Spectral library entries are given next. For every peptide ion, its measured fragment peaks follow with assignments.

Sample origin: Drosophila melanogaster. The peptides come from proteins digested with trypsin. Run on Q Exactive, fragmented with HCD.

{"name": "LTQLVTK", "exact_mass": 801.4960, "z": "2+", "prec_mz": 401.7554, "productMz": [101.071, 102.055, 110.072, 115.087, 120.081, 129.102, 130.086, 136.076, 142.123, 143.081, 147.113, 152.107, 158.091, 173.128, 175.119, 182.081, 185.165, 187.144, 197.128, 201.123, 215.139, 230.114, 242.149, 244.627, 248.160, 252.109, 338.182, 341.219, 343.198, 347.229, 391.193, 460.314, 471.221, 488.246, 501.245, 571.346, 588.372, 601.330, 613.331, 689.420], "y": [0.18, 0.07, 0.36, 0.06, 0.13, 0.61, 0.16, 0.59, 0.12, 0.09, 0.25, 0.06, 0.06, 1.00, 0.48, 0.06, 0.08, 0.22, 0.06, 0.58, 0.09, 0.14, 0.08, 0.18, 0.20, 0.12, 0.15, 0.06, 0.15, 0.13, 0.07, 0.11, 0.06, 0.67, 0.07, 0.13, 0.11, 0.45, 0.10, 0.23], "ann": ["imm(Q)", "", "", "", "", "y1-H2O+", "y1-NH3+", "", "", "", "y1+", "", "", "", "", "", "", "a2+", "b2-H2O+", "", "b2+", "", "", "", "y2+", "", "", "internal-QLV", "b3+", "y3+", "", "y4+", "", "", "", "y5-NH3+", "y5+", "", "", "y6+"]}
Chance of being right: 99%

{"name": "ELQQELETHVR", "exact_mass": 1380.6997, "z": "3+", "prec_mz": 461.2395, "productMz": [101.071, 102.055, 110.072, 116.071, 120.081, 129.066, 129.102, 130.086, 136.076, 143.081, 147.113, 155.081, 161.092, 171.077, 175.107, 175.119, 189.087, 197.128, 199.180, 215.139, 223.108, 225.123, 240.097, 244.166, 246.181, 251.103, 288.203, 300.118, 359.028, 401.287, 411.247, 426.133, 429.089, 497.755, 512.294, 514.370, 641.335, 643.415, 671.306, 754.421], "y": [0.23, 0.28, 0.30, 0.27, 0.55, 0.16, 0.44, 0.18, 0.44, 1.00, 0.40, 0.13, 0.38, 0.24, 0.21, 0.44, 0.21, 0.42, 0.21, 0.37, 0.92, 0.13, 0.16, 0.21, 0.17, 0.25, 0.17, 0.14, 0.50, 0.24, 0.13, 0.25, 0.16, 0.16, 0.28, 0.21, 0.25, 0.24, 0.41, 0.13], "ann": ["imm(Q)", "a1+", "imm(H)", "", "", "", "", "", "", "", "", "", "", "", "", "y1+", "", "", "", "a2+", "", "b2-H2O+", "", "", "", "", "", "", "", "", "y3+", "", "", "y8-NH3++", "y4+", "", "y5+", "", "", "y6+"]}
Chance of being right: 99%

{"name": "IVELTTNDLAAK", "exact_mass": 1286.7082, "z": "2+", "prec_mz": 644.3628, "productMz": [110.072, 120.081, 129.102, 130.087, 136.076, 143.082, 147.113, 159.092, 159.113, 173.129, 175.119, 185.165, 186.088, 187.107, 197.104, 201.124, 204.134, 213.160, 215.138, 216.098, 218.150, 229.117, 243.134, 245.094, 253.118, 257.125, 289.187, 314.113, 325.152, 328.161, 339.176, 342.203, 402.272, 486.293, 593.283, 732.390, 802.479, 833.438, 946.520, 1075.562], "y": [0.20, 0.27, 0.21, 0.11, 0.18, 0.21, 0.20, 0.10, 0.24, 0.09, 0.17, 1.00, 0.09, 0.10, 0.13, 0.14, 0.08, 0.56, 0.15, 0.08, 0.09, 0.14, 0.12, 0.09, 0.22, 0.15, 0.09, 0.08, 0.16, 0.22, 0.09, 0.27, 0.09, 0.08, 0.08, 0.17, 0.10, 0.32, 0.20, 0.38], "ann": ["", "", "y1-H2O+", "y1-NH3+", "", "internal-AA", "y1+", "", "", "", "", "a2+", "", "", "", "y2-NH3+", "", "b2+", "internal-LT", "internal-TN", "y2+", "internal-VE", "internal-EL", "", "", "", "y3+", "", "", "", "", "b3+", "y4+", "", "", "y7+", "", "y8+", "y9+", "y10+"]}
Chance of being right: 99%

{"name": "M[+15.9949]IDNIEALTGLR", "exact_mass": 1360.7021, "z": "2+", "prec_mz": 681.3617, "productMz": [101.071, 102.055, 110.072, 120.081, 129.102, 130.065, 130.086, 136.076, 143.082, 147.113, 157.076, 159.092, 159.112, 169.133, 173.128, 175.086, 175.119, 182.081, 187.108, 197.129, 201.123, 216.098, 229.117, 230.113, 233.131, 261.126, 325.186, 338.182, 366.144, 446.273, 559.361, 566.293, 630.393, 637.328, 708.369, 759.436, 872.520, 986.564, 1101.590, 1225.655], "y": [0.16, 0.31, 0.42, 0.52, 0.44, 0.14, 0.17, 0.66, 0.14, 0.22, 0.15, 0.31, 0.23, 0.45, 0.21, 0.30, 0.38, 0.15, 0.15, 0.14, 0.29, 0.16, 0.14, 0.18, 1.00, 0.22, 0.14, 0.47, 0.55, 0.18, 0.14, 0.14, 0.38, 0.18, 0.22, 0.70, 0.22, 0.30, 0.61, 0.14], "ann": ["", "imm(E)", "", "", "", "", "", "", "", "", "", "", "", "", "", "", "y1+", "", "", "b2-CH4SO+", "", "", "", "", "a2+", "b2+", "", "", "", "y4+", "y5+", "", "y6+", "", "", "y7+", "y8+", "y9+", "y10+", ""]}
Chance of being right: 99%

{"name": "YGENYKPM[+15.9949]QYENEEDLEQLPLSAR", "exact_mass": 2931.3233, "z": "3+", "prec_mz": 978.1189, "productMz": [101.071, 102.055, 110.072, 120.081, 129.102, 136.076, 138.055, 143.081, 159.091, 175.119, 183.149, 201.123, 202.082, 204.086, 221.092, 226.082, 244.093, 244.165, 272.167, 333.189, 373.146, 446.271, 464.175, 526.296, 543.324, 582.221, 627.236, 656.409, 665.253, 784.464, 800.355, 913.510, 935.431, 1026.597, 1027.583, 1101.532, 1127.479, 1141.619, 1270.636, 1419.572], "y": [0.06, 0.09, 0.13, 0.10, 0.21, 0.39, 0.07, 0.06, 0.17, 0.23, 0.05, 0.05, 0.09, 0.05, 0.08, 0.06, 0.12, 0.15, 0.08, 0.09, 0.06, 0.05, 0.09, 0.09, 1.00, 0.08, 0.12, 0.27, 0.05, 0.32, 0.17, 0.38, 0.07, 0.12, 0.06, 0.05, 0.06, 0.17, 0.07, 0.06], "ann": ["imm(Q)", "imm(E)", "", "", "", "imm(Y)", "", "", "", "y1+", "", "internal-LS", "", "", "b2+", "internal-EN-H2O", "internal-EN", "", "y5++", "y3+", "", "y4+", "b4+", "y5-NH3+", "y5+", "", "b5+", "y6+", "", "y7+", "", "y8+", "", "y9+", "", "", "b9+", "y10+", "", "b11+"]}
Chance of being right: 99%